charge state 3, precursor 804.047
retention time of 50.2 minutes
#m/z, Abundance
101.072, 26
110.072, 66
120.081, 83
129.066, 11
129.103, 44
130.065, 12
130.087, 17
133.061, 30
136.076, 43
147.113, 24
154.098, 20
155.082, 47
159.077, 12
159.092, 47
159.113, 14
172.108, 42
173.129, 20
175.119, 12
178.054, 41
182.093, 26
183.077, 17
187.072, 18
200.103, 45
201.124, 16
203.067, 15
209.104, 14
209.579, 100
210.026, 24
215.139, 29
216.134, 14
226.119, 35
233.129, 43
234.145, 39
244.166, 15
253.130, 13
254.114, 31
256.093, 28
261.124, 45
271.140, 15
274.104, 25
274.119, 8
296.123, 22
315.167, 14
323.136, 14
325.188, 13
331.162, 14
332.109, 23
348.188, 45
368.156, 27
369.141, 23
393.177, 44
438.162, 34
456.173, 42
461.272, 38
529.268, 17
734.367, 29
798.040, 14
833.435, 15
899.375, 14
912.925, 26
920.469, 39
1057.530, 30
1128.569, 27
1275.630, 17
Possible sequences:
#1 QAADSLSEDFAFAHSVSADINSK (confidence 0.99)
Calculated mass: 2409.1084 Da | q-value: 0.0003 | Precursor neutral mass: 2409.119 Da
Annotation: y1 at 147.113 | y2 at 234.145 | y3 at 348.188 | y4 at 461.272 | y7 at 734.367 | y8 at 833.435 | y9 at 920.469 | y10 at 1057.530 | y10(2+) at 529.268 | y11 at 1128.569 | y12 at 1275.630 | y17(2+) at 912.925 | b2 at 200.103 | b3 at 271.140 | y1-H2O at 129.103 | y1-NH3 at 130.087 | y2-H2O at 216.134 | y3-NH3 at 331.162 | y6-H2O(2+) at 315.167 | b2-H2O at 182.093 | b2-NH3 at 183.077 | b3-H2O at 253.130 | b3-NH3 at 254.114 | b4-H2O at 368.156 | b4-NH3 at 369.141 | b5-NH3 at 456.173 | b9-H2O at 899.375 | a1 at 101.072 | a2 at 172.108 | precursor-H2O(3+) at 798.040 | SA internal at 159.077 | SL-CO internal at 173.129 | AD internal at 187.072 | SL internal at 201.124 | DS internal at 203.067 | AH internal at 209.104 | ADS-H2O internal at 256.093 | ADS internal at 274.104 | SED internal at 332.109 | imm. H at 110.072 | imm. F at 120.081

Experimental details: The biological material was derived from Macrostomum lignano. The sample: strain: DV1; material: tail tissue; extract: deglycosylated. The protease here was trypsin. The measurements used Q Exactive as the mass spectrometer and HCD for fragmentation.